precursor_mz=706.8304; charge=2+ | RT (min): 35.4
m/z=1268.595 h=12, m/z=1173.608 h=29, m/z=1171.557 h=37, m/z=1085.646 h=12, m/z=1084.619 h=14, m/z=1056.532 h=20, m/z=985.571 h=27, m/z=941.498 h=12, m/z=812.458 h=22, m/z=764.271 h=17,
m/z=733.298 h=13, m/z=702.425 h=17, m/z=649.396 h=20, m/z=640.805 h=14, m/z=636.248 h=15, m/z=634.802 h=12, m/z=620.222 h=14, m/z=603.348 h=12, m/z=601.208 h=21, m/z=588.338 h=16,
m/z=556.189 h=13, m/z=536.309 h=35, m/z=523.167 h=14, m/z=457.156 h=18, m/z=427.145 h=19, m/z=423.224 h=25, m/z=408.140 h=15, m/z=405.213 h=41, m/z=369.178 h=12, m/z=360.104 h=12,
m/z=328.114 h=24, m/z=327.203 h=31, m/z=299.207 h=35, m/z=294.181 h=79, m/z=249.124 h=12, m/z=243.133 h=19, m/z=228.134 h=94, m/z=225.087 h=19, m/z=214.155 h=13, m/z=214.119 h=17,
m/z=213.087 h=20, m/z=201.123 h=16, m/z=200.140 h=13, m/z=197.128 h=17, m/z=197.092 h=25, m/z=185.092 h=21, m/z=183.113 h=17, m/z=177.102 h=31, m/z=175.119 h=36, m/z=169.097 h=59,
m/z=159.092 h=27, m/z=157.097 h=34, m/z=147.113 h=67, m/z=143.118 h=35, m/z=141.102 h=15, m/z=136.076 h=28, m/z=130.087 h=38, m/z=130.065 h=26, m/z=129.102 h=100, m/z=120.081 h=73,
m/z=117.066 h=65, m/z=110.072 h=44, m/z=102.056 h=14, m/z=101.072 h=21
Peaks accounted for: Imm-E 102.06, a1 117.07, Imm-F 120.08, y1-H2O 129.10, y1-NH3 130.09, Imm-Y 136.08, y1 147.11, a2 214.12, y2 294.18, PDD internal 328.11, DDE internal 360.10, y3-H2O 405.21, DEY internal 408.14, y3 423.22, PDDE internal 457.16, DDEY internal 523.17, y4 536.31, b5 601.21, PDDEY internal 620.22, y10++ 634.80, y5 649.40, b6 764.27, y6 812.46, y7 941.50, y8 1056.53, y9 1171.56, y10 1268.60
Likeliest peptide: [Carbamidomethyl]-SPDDEYLLEFK (confidence 90%)
Chemical formula: C64H93N13O23
Monoisotopic mass: 1411.6507 Da
Neutral mass: 1411.646 Da

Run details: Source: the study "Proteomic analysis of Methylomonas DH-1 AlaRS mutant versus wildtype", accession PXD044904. This sample is of Methylomonas sp. origin. The sample: strain: DH-1; material: cells; medium: nitrate mineral salts medium with 20% methane. Enzymatic digestion was performed using trypsin. The peptide ions were fragmented by HCD; the mass spectrometer was Q Exactive Plus.